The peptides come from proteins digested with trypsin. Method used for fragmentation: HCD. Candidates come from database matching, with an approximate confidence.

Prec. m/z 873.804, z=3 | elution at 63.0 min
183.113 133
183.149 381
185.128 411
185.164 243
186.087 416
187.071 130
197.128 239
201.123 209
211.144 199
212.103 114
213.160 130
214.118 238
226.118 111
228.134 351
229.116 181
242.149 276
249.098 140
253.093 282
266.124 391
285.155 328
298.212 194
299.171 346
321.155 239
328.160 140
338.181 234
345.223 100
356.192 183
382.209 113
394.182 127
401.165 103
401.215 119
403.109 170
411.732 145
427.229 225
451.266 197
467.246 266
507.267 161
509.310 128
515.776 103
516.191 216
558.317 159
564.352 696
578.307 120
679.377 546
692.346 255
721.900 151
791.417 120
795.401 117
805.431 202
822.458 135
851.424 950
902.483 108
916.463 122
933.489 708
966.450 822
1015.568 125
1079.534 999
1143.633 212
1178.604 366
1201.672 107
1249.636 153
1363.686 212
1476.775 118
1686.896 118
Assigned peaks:
* 338.18 = y2+ +YR
* 451.27 = y3+ +I
* 564.35 = y4+ +I
* 679.38 = y5+ +D
* 851.42 = y7+ +GD
* 966.45 = y8+ +D
* 1079.53 = y9+ +I
* 1178.60 = y10+ +V
* 1249.64 = y11+ +A
* 1363.69 = y12+ +N
* 1476.78 = y13+ +I
* 1686.90 = y15+ +PI
* 242.15 = b3+ +AAV
* 356.19 = b4+ +N
* 427.23 = b5+ +A
* 805.43 = b8+ +LQH
* 933.49 = b9+ +Q
* 467.25 = b9++
* 515.78 = b10++ +P
* 1143.63 = b11+ +I
* 321.16 = y2-NH3+
* 916.46 = b9-NH3+
* 183.15 = int(PI-CO)
* 185.13 = int(AL)
* 185.16 = int(VI-CO)
* 186.09 = int(NA)
* 201.12 = int(ID-CO)
* 211.14 = int(PI)
* 213.16 = int(VI)
* 214.12 = int(VN)
* 226.12 = int(QP)
* 228.13 = int(IN)
* 229.12 = int(ID)
* 266.12 = int(QH)
* 285.16 = int(AVN)
* 299.17 = int(NAL)
* 394.18 = int(QHQ)
* 401.17 = int(IDGD)
* 403.11 = int(DGDD)
* 507.27 = int(LQHQ)
* 509.31 = int(PIINA)
Plausible peptides:
1) AAVNALQHQPIINAVIDGDDIIYR | 0.99
Molecular formula: C116H187N33O36; Calculated mass: 2618.3816 Da; Share of listed intensity explained: 78%